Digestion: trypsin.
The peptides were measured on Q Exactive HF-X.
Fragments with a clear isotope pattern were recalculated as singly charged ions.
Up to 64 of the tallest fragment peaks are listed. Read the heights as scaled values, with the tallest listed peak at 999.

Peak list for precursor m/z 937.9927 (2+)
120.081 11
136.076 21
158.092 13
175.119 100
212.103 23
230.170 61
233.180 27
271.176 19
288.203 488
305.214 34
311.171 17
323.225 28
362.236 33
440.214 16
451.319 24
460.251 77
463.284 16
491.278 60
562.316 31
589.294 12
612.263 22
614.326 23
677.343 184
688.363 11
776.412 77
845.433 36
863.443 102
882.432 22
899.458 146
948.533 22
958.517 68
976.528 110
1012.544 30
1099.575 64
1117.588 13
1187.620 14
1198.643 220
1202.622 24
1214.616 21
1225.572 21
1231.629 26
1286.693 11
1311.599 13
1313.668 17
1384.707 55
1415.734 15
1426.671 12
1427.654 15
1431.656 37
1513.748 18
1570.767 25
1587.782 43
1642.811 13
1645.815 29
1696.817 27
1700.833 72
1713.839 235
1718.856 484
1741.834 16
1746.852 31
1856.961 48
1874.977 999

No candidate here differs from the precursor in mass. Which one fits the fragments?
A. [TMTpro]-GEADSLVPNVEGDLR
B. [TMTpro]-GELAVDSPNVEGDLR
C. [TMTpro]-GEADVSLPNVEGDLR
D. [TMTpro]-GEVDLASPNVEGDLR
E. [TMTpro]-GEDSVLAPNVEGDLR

Answer: C ([TMTpro]-GEADVSLPNVEGDLR).

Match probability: 99%
Peak labels: 1874.977 = prec, 288.203 = y2, 1198.643 = y11, 677.343 = b4, 899.458 = y8, 976.528 = b7, 863.443 = b6, 175.119 = y1, 460.251 = y4, 776.412 = b5, 958.517 = b7-H2O, 1099.575 = y10, 491.278 = b2, 1384.707 = y13, 1587.782 = b13, 845.433 = b6-H2O, 305.214 = intact tag, 362.236 = b1, 562.316 = b3, 1012.544 = y9, 1570.767 = b13-NH3, 212.103 = internal-PN, 948.533 = a7, 882.432 = y8-NH3, 612.263 = internal-PNVEGD, 271.176 = y2-NH3, 1513.748 = y14, 1313.668 = y12, 311.171 = internal-PNV, 440.214 = internal-PNVE, 463.284 = a2, 1415.734 = b11, 1187.620 = b9, 158.092 = y1-NH3, 589.294 = y5, 688.363 = y6, 1286.693 = b10